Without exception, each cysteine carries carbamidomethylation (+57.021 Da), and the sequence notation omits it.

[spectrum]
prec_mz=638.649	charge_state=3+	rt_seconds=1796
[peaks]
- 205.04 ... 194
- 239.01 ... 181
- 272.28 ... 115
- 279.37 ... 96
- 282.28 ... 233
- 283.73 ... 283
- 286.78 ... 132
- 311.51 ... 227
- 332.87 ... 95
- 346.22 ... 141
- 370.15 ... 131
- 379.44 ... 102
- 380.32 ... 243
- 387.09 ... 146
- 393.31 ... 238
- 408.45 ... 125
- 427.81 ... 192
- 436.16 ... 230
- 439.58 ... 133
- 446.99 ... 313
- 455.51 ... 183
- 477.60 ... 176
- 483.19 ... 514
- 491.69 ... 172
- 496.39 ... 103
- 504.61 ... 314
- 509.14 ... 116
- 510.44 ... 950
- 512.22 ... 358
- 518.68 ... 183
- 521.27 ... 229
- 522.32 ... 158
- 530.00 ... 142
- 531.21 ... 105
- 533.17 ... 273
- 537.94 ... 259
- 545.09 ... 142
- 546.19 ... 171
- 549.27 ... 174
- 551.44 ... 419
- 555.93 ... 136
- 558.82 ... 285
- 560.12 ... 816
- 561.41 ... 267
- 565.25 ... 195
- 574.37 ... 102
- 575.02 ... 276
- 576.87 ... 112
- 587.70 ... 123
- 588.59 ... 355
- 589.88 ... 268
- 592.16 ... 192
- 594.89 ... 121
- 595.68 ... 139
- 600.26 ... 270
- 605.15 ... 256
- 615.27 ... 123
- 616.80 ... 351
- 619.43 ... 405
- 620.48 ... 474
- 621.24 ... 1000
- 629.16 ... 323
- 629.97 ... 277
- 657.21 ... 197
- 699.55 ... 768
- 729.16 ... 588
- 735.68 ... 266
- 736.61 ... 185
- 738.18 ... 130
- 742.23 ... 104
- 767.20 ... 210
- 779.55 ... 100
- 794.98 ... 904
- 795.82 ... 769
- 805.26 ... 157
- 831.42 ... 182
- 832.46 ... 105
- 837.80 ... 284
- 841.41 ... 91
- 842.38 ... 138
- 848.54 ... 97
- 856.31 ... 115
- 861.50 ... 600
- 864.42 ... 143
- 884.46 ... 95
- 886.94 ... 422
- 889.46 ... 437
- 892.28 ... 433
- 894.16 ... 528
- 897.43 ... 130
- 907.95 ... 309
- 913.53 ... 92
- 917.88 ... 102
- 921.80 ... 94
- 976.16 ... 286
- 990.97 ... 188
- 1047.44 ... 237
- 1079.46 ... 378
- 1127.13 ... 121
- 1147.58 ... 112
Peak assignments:
446.99	y4
510.44	b9²⁺
512.22	y14³⁺ or y9²⁺
560.12	b10²⁺
588.59	b11²⁺
738.18	y6
794.98	y7
805.26	b7
841.41	y15²⁺
884.46	b16²⁺
892.28	b8 or y16²⁺
894.16	y8
Call: MTFKEPASQVGQYGWGK
Probability correct: 0.98
PTMs: none
Theoretical neutral mass: 1912.9142 Da
Explained intensity: 20%
Bond coverage: 7 of 16
From protein: S1 motif domain-containing protein (C8U37_10754, A0A2T5ILI3)
Protein positions: 61-77
Species: Trichococcus patagoniensis

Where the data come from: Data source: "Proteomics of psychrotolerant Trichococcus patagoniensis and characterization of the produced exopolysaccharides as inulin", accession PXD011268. The biological material was derived from Trichococcus patagoniensis. The sample: strain: DSM 18806T; material: cells; treatment: growth at 0 °C; extract: French press lysate, in-gel tryptic digest; fraction: gel slice d. Enzyme used for proteolysis: trypsin. Fragment spectra were generated by CID and measured on LTQ Orbitrap. Fragment m/z values are accurate only to about 0.5.